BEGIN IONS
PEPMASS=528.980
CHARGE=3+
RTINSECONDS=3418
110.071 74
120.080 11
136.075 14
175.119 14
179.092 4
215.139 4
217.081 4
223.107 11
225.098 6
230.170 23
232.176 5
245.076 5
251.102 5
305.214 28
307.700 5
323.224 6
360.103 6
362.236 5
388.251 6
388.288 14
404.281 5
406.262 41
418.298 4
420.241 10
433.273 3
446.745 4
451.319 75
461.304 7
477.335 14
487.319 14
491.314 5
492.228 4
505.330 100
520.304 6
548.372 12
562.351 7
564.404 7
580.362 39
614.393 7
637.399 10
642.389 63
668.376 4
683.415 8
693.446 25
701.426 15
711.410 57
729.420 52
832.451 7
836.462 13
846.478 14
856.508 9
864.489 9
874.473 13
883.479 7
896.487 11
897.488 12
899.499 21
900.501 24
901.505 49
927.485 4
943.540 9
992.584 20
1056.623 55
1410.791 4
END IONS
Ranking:
  [TMTpro]-TVHSYLEK[TMTpro] - 0.99
Elemental formula: C60[13C]14H119N13[15N]4O20
Calculated mass: 1583.9168 Da
Cleavages seen: 7 of 7
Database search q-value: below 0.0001
Source protein: Cohesin subunit SA-1 (Stag1, Q9D3E6)
Location: 1021-1028
Taxon: Mus musculus
Precursor neutral mass: 1583.918 Da
Order not fixed by the main ion series: none
Peak annotations: immonium H = 110.071, immonium Y = 136.075, SY-CO internal = 223.107, HS internal = 225.098, SY internal = 251.102, tag ion = 305.214, b1+ = 406.262, y4-NH3++ = 420.241, b5++ = 446.745, y1+ = 451.319, a2+ = 477.335, b2-H2O+ = 487.319, b2+ = 505.330, y2-H2O+ = 562.351, y2+ = 580.362, a3+ = 614.393, b3+ = 642.389, y3+ = 693.446, a4+ = 701.426, b4-H2O+ = 711.410, b4+ = 729.420, y4+ = 856.508, b5-H2O+ = 874.473, y5+ = 943.540

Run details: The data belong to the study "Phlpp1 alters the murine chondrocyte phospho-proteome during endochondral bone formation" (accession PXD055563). Organism: Mus musculus. Experimental condition: material: chondrocytes; extract: total protein (unenriched); fraction: 09. Peptides were generated by digestion with trypsin. Spectrometer: Orbitrap Fusion Lumos.